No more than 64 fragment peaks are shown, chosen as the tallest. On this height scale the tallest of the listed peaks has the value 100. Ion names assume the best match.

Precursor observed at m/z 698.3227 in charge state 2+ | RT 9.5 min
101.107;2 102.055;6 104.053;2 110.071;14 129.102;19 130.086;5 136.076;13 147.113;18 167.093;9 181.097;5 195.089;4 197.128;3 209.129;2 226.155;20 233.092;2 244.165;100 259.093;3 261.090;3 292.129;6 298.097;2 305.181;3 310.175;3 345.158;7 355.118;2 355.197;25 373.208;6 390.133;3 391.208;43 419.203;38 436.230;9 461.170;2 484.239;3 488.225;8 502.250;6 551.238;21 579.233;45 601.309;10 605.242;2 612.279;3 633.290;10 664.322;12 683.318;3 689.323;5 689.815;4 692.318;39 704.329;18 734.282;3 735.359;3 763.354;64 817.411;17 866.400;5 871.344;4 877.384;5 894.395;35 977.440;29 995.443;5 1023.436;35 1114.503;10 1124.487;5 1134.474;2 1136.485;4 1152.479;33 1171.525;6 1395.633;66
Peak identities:
147.11: y1
244.17: y2
373.21: y3
502.25: y4
633.29: y5
704.33: y6
817.41: y7
977.44: y8
1114.50: y9
1171.53: y10
419.20: b4
579.23: b5
692.32: b6
763.35: b7
894.40: b8
1023.44: b9
1152.48: b10
129.10: y1-H2O
130.09: y1-NH3
226.16: y2-H2O
355.20: y3-H2O
484.24: y4-H2O
1134.47: b10-H2O
197.13: a2
391.21: a4
551.24: a5
664.32: a6
735.36: a7
866.40: a8
995.44: a9
1124.49: a10
689.32: prec-H2O^2
689.82: prec-NH3^2
1395.63: prec
167.09: internal-GH-CO
195.09: internal-GH
259.09: internal-EE
261.09: internal-ME
298.10: internal-HC[+57.0215]
345.16: internal-C[+57.0215]LA
355.12: internal-GHC[+57.0215]
390.13: internal-MEE
461.17: internal-AMEE
101.11: K immonium
102.06: E immonium
104.05: M immonium
110.07: H immonium
Suggested sequence: [-17.0265]-QLGHC[+57.0215]LAMEEPK [secure]
Elemental formula: C59H94N16O19S2
Explained intensity: 90%
Backbone bonds with an ion: 10 of 11
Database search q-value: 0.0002
Neutral mass: 1394.631 Da
Residues whose order the peaks leave open: Q1-L2

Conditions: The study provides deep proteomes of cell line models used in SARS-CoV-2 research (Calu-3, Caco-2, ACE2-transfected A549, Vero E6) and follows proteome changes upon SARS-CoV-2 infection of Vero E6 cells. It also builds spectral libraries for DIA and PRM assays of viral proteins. Enzyme: trypsin. Instrument of acquisition: Orbitrap Fusion Lumos.